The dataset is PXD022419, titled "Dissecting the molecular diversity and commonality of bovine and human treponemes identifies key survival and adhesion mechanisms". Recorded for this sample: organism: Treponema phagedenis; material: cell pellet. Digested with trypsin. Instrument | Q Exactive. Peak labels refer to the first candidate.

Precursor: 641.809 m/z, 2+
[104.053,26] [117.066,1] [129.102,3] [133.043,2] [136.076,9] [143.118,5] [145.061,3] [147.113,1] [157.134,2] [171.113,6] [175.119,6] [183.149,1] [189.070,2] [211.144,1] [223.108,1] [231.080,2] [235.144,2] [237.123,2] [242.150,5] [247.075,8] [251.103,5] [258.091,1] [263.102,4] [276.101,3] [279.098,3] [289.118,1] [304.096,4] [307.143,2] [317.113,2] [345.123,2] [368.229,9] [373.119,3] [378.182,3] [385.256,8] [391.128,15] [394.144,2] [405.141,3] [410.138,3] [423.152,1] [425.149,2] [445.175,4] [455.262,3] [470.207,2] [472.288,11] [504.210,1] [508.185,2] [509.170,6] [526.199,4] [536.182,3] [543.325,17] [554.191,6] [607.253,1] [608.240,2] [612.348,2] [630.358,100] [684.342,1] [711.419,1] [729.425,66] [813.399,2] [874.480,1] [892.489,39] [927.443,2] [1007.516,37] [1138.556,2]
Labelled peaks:
  175.12 y1+
  385.26 y3+
  472.29 y4+
  543.33 y5+
  630.36 y6+
  729.43 y7+
  892.49 y8+
  1007.52 y9+
  1138.56 y10+
  145.06 b2+
  276.10 b3+
  391.13 b4+
  554.19 b5+
  368.23 y3-NH3+
  455.26 y4-NH3+
  612.35 y6-H2O+
  711.42 y7-H2O+
  874.48 y8-H2O+
  258.09 b3-H2O+
  373.12 b4-H2O+
  536.18 b5-H2O+
  117.07 a2+
  526.20 a5+
  183.15 PL-CO internal
  189.07 GM internal
  211.14 PL internal
  247.08 MD internal
  251.10 DY-CO internal
  279.10 DY internal
  304.10 GMD internal
  410.14 MDY internal
  104.05 M immonium
  136.08 Y immonium
Matches:
- SGMDYVSASPLR | 0.98
Formula: C54H87N15O19S | Calculated monoisotopic mass: 1281.6023 Da | Cleavages seen: 9 of 11 | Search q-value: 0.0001 | Protein: Pyruvate, phosphate dikinase (ppdK, A0A0B7GVS2) | Residues: 867-878 | Precursor neutral mass: 1281.603 Da